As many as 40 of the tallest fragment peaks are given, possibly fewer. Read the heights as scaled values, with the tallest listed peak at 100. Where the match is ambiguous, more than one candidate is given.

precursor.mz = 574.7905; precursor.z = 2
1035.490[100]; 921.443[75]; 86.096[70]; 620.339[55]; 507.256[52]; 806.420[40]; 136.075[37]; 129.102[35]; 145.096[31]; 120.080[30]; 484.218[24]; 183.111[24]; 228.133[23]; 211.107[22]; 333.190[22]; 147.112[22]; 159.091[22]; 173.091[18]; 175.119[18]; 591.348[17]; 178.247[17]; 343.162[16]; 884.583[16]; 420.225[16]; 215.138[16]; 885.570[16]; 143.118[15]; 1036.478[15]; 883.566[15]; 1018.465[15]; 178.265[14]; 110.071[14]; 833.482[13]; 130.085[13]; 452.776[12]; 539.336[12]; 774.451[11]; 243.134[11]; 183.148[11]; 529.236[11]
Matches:
* INDWLSSWK, probability 99%
Modified residues: none; Calculated monoisotopic mass: 1147.5662 Da; Mass error: +0.2 ppm; Matched intensity: 60%; Bonds covered: 8 of 8; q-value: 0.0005; Observed mass: 1147.566 Da; Residues the ladder does not order: none
What each peak is:
1035.490[100] <y8>; 921.443[75] <y7>; 86.096[70] <immonium L/I>; 620.339[55] <y5>; 507.256[52] <y4>; 806.420[40] <y6>; 136.075[37] <unknown>; 129.102[35] <y1-H2O>; 145.096[31] <unknown>; 120.080[30] <unknown>; 484.218[24] <unknown>; 183.111[24] <unknown>; 228.133[23] <b2>; 211.107[22] <b2-NH3>; 333.190[22] <y2>; 147.112[22] <y1>; 159.091[22] <immonium W>; 173.091[18] <unknown>; 175.119[18] <unknown>; 591.348[17] <unknown>; 178.247[17] <unknown>; 343.162[16] <b3>; 884.583[16] <unknown>; 420.225[16] <y3>; 215.138[16] <unknown>; 885.570[16] <unknown>; 143.118[15] <unknown>; 1036.478[15] <unknown>; 883.566[15] <unknown>; 1018.465[15] <y8-NH3>; 178.265[14] <unknown>; 110.071[14] <unknown>; 833.482[13] <unknown>; 130.085[13] <y1-NH3>; 452.776[12] <unknown>; 539.336[12] <unknown>; 774.451[11] <unknown>; 243.134[11] <unknown>; 183.148[11] <unknown>; 529.236[11] <b4>

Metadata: The sample: organism: Saccharomyces cerevisiae. Protein cleavage by trypsin. Spectra were acquired by HCD fragmentation.